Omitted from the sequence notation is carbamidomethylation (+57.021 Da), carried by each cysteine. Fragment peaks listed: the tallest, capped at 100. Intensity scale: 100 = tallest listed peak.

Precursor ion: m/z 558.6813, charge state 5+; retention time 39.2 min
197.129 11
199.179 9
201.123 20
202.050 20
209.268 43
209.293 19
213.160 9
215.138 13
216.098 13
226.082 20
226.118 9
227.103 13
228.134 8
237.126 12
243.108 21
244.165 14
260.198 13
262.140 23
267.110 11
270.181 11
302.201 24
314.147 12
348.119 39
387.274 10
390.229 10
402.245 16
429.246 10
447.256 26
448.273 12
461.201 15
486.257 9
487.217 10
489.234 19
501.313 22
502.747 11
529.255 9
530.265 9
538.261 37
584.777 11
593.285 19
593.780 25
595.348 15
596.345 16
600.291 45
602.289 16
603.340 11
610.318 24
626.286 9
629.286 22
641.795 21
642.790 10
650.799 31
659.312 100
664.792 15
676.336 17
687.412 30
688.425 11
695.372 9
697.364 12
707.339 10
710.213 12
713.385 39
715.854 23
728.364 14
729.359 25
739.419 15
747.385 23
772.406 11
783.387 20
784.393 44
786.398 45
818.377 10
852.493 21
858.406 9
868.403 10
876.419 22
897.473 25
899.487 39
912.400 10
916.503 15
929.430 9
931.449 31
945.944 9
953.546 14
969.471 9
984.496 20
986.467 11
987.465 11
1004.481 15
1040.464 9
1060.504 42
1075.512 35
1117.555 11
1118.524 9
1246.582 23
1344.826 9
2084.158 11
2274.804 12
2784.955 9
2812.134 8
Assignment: SVGGKEDLIW[+31.9898]ELLNQAQEHYGKDK, 0.90
Mods: dioxidation on W10; Formula: C122H189N33O42; Monoisotopic mass: 2788.3668 Da; Precursor mass error: +1.2 ppm; Bonds covered: 16 of 23; Neutral mass: 2788.370 Da; Residues whose order the peaks leave open: S1-K5, E6-L8, D23-K24
Matched peaks: 226.12 is b3-H2O | 262.14 is y2 | 314.15 is int(NQA) | 390.23 is y3 | 429.25 is b5 | 447.26 is y4 | 461.20 is int(IW[+31.9898]E) | 486.26 is int(KEDL) | 502.75 is y8++ | 529.26 is y9-H2O++ | 538.26 is y9++ | 593.29 is y5-NH3 | 593.78 is y10-NH3++ | 602.29 is y10++ | 610.32 is y5 | 650.80 is y11-NH3++ | 659.31 is y11++ | 707.34 is y12-NH3++ | 715.85 is y12++ | 728.36 is b13-NH3++ | 729.36 is y6-H2O | 747.39 is y6 | 772.41 is y13++ | 786.40 is b8 | 858.41 is y7-H2O | 876.42 is y7 | 899.49 is b9 | 945.94 is y15++ | 986.47 is y8-H2O | 987.47 is y8-NH3 | 1004.48 is y8 | 1075.51 is y9 | 1117.56 is b10 | 1246.58 is b11

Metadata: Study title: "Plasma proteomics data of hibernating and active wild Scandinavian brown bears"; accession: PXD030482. Biological source: Ursus arctos arctos. Conditions of this sample: material: blood plasma (EDTA); extract: 50K MWCO filter permeate. Digestion enzyme: trypsin. Acquired on Q Exactive HF with HCD.